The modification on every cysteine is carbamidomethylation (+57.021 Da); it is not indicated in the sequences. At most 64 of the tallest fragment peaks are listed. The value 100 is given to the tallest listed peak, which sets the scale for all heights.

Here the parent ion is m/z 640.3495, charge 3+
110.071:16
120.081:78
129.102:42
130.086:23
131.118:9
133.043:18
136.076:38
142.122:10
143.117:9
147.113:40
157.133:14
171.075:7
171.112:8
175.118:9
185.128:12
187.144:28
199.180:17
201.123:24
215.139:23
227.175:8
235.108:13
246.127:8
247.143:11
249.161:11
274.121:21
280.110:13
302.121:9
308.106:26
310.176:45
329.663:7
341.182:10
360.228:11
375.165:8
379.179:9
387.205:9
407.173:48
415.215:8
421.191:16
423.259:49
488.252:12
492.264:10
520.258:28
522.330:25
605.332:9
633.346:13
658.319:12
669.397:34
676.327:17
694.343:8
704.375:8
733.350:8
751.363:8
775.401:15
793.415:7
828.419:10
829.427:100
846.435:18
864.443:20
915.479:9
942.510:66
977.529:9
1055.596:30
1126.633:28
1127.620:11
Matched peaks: 147.113 -> y1 +K, 310.176 -> y2 +Y, 423.259 -> y3 +L, 522.330 -> y4 +V, 669.397 -> y5 +F, 829.427 -> y6 +C, 415.215 -> y6^2, 942.510 -> y7 +L, 1055.596 -> y8 +L, 1126.633 -> y9 +A, 215.139 -> b2 +IT, 694.343 -> b7, 793.415 -> b8 +V, 864.443 -> b9 +A, 977.529 -> b10 +L, 129.102 -> y1-H2O, 130.086 -> y1-NH3, 488.252 -> b5-H2O, 676.327 -> b7-H2O, 775.401 -> b8-H2O, 846.435 -> b9-H2O, 187.144 -> a2, 143.117 -> internal-VA-CO, 157.133 -> internal-AL-CO, 171.112 -> internal-VA, 185.128 -> internal-AL, 199.180 -> internal-LL-CO, 227.175 -> internal-LL, 235.108 -> internal-FS, 246.127 -> internal-LC-CO, 247.143 -> internal-FV, 274.121 -> internal-LC, 280.110 -> internal-CF-CO, 308.106 -> internal-CF, 360.228 -> internal-FVL, 387.205 -> internal-LLC, 407.173 -> internal-CFV, 421.191 -> internal-LCF, 520.258 -> internal-LCFV, 120.081 -> immonium F, 133.043 -> immonium C(cam), 136.076 -> immonium Y
Possible peptides:
1. ITGFSTSVALLCFVLYK (confidence 0.99)
PTMs: only the fixed ones
Formula: C91H143N19O24S
Calculated monoisotopic mass: 1918.0274 Da
Mass error: -0.4 ppm
Matched intensity: 82%
Bond coverage: 11 of 16
Taxon: Mus musculus
Neutral mass: 1918.027 Da
Residues whose order the peaks leave open: I1-T2, G3-S7

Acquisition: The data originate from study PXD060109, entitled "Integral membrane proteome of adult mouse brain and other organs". The sample comes from Mus musculus. Sample details: genotype: wild type; material: lung; extract: integral membrane fraction (carbonate-extracted); time: adult. For digestion, trypsin was used.